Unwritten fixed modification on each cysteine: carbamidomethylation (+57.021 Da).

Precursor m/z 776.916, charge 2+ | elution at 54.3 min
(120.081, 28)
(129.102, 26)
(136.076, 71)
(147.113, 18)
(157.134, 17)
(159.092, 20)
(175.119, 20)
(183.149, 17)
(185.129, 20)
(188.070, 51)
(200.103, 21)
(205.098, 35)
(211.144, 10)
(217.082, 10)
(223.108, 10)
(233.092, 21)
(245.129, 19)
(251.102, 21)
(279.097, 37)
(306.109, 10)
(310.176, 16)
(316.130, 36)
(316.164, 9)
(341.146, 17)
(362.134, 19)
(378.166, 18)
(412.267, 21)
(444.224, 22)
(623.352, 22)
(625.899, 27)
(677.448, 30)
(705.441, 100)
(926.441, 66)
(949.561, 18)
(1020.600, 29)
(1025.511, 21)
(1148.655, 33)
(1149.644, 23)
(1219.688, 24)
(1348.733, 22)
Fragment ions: [(705.44, "b7"), (316.13, "y2-H2O"), (205.10, "y1"), (1148.66, "b11"), (677.45, "a7"), (1020.60, "b10"), (120.08, "immonium F"), (1219.69, "b12"), (444.22, "int. PFAQ"), (1348.73, "b13"), (412.27, "b4"), (185.13, "b2"), (159.09, "immonium W"), (949.56, "b9"), (157.13, "a2"), (316.16, "int. PFA")]
Leading candidate: ALARPPVPFAQAEW
Estimated confidence: 0.99
Other contenders: none in contention
Modified residues: none
Formula: C74H109N19O18
Theoretical neutral mass: 1551.8198 Da
Explained intensity: 44%
Observed mass: 1551.817 Da

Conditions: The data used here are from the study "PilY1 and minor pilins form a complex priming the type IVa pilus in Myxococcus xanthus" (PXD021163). The sample analysed here came from Myxococcus xanthus DK 1622. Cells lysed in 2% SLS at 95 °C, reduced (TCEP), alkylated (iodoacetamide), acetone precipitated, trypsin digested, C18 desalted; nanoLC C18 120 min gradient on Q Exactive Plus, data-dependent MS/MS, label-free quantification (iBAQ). Experimental condition: strain: DK1622 derivative. The sample was digested using trypsin.